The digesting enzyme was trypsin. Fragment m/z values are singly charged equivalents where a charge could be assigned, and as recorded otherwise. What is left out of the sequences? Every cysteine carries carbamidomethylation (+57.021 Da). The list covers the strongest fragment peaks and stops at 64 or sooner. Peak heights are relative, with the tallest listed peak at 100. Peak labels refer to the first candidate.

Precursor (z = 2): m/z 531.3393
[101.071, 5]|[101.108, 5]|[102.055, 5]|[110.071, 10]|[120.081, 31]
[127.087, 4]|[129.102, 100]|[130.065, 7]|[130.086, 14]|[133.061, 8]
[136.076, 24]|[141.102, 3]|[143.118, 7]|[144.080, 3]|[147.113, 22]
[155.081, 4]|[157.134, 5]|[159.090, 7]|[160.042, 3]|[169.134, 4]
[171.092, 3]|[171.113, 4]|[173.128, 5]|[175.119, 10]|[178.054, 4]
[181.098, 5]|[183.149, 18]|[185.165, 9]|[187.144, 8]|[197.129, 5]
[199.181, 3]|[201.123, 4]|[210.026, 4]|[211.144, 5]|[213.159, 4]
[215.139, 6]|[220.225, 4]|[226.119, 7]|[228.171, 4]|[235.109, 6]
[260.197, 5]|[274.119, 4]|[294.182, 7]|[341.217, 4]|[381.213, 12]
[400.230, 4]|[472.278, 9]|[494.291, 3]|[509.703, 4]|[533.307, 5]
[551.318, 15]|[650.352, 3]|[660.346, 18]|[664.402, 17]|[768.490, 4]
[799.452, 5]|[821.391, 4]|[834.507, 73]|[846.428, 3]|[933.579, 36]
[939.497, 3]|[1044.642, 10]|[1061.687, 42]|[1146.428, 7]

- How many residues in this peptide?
  10 residues.

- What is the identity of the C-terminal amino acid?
  Lysine, K.

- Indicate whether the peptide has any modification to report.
  Negative.

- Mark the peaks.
  147.11 y1 +K, 294.18 y2 +F, 381.21 y3 +S, 551.32 y5 +GL, 664.40 y6 +L, 834.51 y8 +GL, 933.58 y9 +V, 228.17 b2 +KV, 768.49 b8, 129.10 y1-H2O, 130.09 y1-NH3, 533.31 y5-H2O, 211.14 b2-NH3, 101.11 a1, 341.22 int(GLLG), 120.08 imm(F)

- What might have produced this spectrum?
  KVGLLGLSFK
P(correct): 99%

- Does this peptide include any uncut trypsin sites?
  missed=1; after K1.

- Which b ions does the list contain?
  b2 and b8.